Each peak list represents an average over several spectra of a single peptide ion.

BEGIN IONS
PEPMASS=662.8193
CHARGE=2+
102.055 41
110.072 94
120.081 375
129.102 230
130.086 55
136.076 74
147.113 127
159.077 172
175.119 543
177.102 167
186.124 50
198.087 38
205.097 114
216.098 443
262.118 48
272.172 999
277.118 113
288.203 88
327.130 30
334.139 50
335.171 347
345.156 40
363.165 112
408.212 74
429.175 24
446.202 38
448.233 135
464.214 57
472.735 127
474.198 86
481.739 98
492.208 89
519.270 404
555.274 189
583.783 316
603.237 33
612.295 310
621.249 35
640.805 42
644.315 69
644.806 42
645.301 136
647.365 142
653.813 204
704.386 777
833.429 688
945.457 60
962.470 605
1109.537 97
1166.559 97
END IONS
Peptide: TGGFEEGKAC[Carbamidomethyl]LR
Confidence in the match: confident, 99%
Modifications: carbamidomethylation on C10
Chemical formula: C55H89N17O19S
Explained intensity: 78%
Residues the ladder does not order: none
Assigned peaks: imm E (102.06); imm F (120.08); b2 (159.08); y1 (175.12); internal GF-CO (177.10); internal GK (186.12); b3-H2O (198.09); internal GF (205.10); b3 (216.10); internal GGF (262.12); internal FE (277.12); y2 (288.20); internal GFE (334.14); a4 (335.17); b4-H2O (345.16); b4 (363.17); y7-H2O++ (408.21); y3 (448.23); a5 (464.21); y8-H2O++ (472.74); b5-H2O (474.20); y8++ (481.74); b5 (492.21); y4 (519.27); y9++ (555.27); y10++ (583.78); b6-H2O (603.24); y11++ (612.30); b6 (621.25); y5 (647.37); prec-H2O++ (653.81); y6 (704.39); y7 (833.43); y8 (962.47); y9 (1109.54); y10 (1166.56)

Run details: Taxonomy: Escherichia coli. The peptide ions were fragmented by HCD.